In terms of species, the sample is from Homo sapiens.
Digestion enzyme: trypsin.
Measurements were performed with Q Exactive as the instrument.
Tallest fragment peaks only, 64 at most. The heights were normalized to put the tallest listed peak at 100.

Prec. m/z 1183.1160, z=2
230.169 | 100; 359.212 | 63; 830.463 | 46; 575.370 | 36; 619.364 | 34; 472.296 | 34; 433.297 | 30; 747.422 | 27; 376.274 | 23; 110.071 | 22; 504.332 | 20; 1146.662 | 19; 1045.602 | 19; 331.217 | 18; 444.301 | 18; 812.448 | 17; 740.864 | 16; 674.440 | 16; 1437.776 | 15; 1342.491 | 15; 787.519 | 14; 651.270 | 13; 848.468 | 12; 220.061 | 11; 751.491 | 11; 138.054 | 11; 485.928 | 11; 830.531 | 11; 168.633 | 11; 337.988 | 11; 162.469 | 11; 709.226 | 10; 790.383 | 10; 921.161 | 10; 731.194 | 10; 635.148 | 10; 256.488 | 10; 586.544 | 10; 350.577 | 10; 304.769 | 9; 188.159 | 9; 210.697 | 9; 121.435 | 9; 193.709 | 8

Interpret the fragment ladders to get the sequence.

The neutral mass is 2364.217 Da for the 2+ precursor at m/z 1183.1160.

y series read C-terminus first; origin at water plus a proton (19.018):
y1 376.274: +357.256 = K(+229.16)
y2 433.297: +57.023 = G
y3 504.332: +71.035 = A
y4 575.370: +71.038 = A
y5 674.440: +99.070 = V
y6 787.519: +113.079 = L/I
y8 1045.602: +258.083 = a mass that would fit E + E
y9 1146.662: +101.060 = T
y ion 1437.776: +291.114 = maybe Q + Y; order not shown
Going from the last y ion to the whole peptide (MH+): 927.45 = a gap (residues unknown)

b ladder as read from the N-terminus, with a proton (1.007) as the base:
b1 359.212: +358.205 = E with the terminal +229.16
b2 472.296: +113.084 = L/I
b3 619.364: +147.068 = F
b4 747.422: +128.058 = Q

Given the precursor mass, the b ion at 747.422 and the y ion at 1437.776 break bonds that are 181.03 apart: T(+79.97)

From these steps alone: [TMT6plex]-ELFQT[Phospho][291.114 Da]T[258.083 Da]LVAAGK[TMT6plex]. L = Leu or Ile.

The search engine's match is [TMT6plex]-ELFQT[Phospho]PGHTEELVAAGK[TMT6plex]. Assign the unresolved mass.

291.114 Da is PGH, whose residues add up to 291.133.
258.083 Da is EE, whose residues add up to 258.085.
Total: 2364.213 Da calculated, 2364.217 Da from the precursor.

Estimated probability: 95%
Assigned peaks: y1 = 376.274 | y2 = 433.297 | y3 = 504.332 | y4 = 575.370 | y5 = 674.440 | y6 = 787.519 | y8 = 1045.602 | y9 = 1146.662 | y12 = 1437.776 | b1 = 359.212 | b2 = 472.296 | b3 = 619.364 | b4 = 747.422 | b5-H3PO4 = 830.463 | b11-H3PO4 2+ = 740.864 | a1 = 331.217 | a2 = 444.301 | int(PGHTEE) = 651.270 | imm H = 110.071 | intact tag = 230.169